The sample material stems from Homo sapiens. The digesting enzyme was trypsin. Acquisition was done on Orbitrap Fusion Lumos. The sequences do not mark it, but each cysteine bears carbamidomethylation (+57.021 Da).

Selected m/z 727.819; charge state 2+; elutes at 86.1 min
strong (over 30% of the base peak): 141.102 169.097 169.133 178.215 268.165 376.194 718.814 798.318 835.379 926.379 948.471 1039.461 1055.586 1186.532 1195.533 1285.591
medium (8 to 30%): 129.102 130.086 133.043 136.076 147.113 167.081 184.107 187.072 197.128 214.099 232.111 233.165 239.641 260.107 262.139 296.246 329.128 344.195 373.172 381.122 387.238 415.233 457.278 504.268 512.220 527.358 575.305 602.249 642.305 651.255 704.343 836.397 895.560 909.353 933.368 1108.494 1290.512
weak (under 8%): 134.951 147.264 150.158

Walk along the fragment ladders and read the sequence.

Neutral precursor mass: 1453.623 Da, from m/z 727.819 at charge 2+.

Series: y; read from: C-terminus; start: water plus a proton (19.018):
y1 147.113: +128.095 = K
y2 262.139: +115.026 = D
y4 504.268: +242.129 = a gap that may be E + L/I, or K + N (this step gives no order)
y5 575.305: +71.037 = A
y6 704.343: +129.038 = E
y7 835.379: +131.036 = M
y8 948.471: +113.092 = L/I
y9 1108.494: +160.023 = C(+57.02)
y10 1195.533: +87.039 = S
Remaining mass between the last y ion and MH+: 259.10 = a gap that may be C(+57.02) + V, or M + Q (this step gives no order)

Reading, N- to C-terminus: (259.10 Da)SCLMEA(242.129 Da)DK (unresolved stretches are given as masses). Leu and Ile weigh the same, so both are written L.

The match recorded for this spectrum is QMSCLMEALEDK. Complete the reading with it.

- QM: calculated 259.099, observed 259.10
- LE: calculated 242.127, observed 242.129
The peptide's calculated mass is 1453.625 Da.

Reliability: almost certain, 99%
Peak identities: 129.102 -> y1-H2O | 130.086 -> y1-NH3 | 133.043 -> imm C(cam) | 147.113 -> y1 | 232.111 -> a2 | 260.107 -> b2 | 262.139 -> y2 | 329.128 -> b3-H2O | 373.172 -> y3-H2O | 504.268 -> y4 | 575.305 -> y5 | 602.249 -> b5-H2O | 704.343 -> y6 | 718.814 -> parent-H2O 2+ | 835.379 -> y7 | 933.368 -> b8-H2O | 948.471 -> y8 | 1108.494 -> y9 | 1195.533 -> y10 | 1290.512 -> b11-H2O
Further peaks fit a co-eluting peptide: APVFLQFCDSGGR/2 at m/z 727.35, with 169.097 -> b2 | 268.165 -> b3 | 376.194 -> y4 | 415.233 -> b4 | 651.255 -> y6 | 798.318 -> y7 | 926.379 -> y8 | 1039.461 -> y9 | 1186.532 -> y10